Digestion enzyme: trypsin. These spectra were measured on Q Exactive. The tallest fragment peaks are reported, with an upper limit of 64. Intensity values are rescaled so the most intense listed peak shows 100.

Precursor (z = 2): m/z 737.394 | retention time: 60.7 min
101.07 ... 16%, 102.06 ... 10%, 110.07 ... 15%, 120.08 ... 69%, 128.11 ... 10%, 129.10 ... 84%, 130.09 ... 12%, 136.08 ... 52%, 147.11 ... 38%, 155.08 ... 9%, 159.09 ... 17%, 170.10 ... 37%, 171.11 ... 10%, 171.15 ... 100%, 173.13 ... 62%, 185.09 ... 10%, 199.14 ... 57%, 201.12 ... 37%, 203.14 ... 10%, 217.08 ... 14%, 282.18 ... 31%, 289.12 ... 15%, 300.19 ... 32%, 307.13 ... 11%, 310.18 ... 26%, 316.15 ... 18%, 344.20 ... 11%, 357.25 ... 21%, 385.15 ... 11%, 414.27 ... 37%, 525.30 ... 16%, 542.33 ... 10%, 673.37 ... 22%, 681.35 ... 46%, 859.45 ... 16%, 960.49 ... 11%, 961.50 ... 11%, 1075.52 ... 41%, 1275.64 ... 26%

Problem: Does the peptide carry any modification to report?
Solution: The answer is no.

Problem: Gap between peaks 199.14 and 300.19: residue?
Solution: The distance between the peaks is 101.05, which fits the residue mass of threonine (T), 101.05.

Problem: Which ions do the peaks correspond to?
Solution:
147.11,y1 +K
357.25,y3 +PL
414.27,y4 +G
542.33,y5 +Q
673.37,y6 +M
859.45,y7 +W
960.49,y8 +T
1075.52,y9 +D
1275.64,y11 +TV
199.14,b2 +VV
300.19,b3 +T
129.10,y1-H2O
130.09,y1-NH3
525.30,y5-NH3
282.18,b3-H2O
171.15,a2
155.08,GP internal
173.13,VT-CO internal
201.12,VT internal
217.08,DT internal
316.15,TVD internal
101.07,immonium Q
159.09,immonium W
961.50,y8 isotope

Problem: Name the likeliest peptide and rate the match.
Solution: VVTVDTWMQGPLK
Match probability: 0.99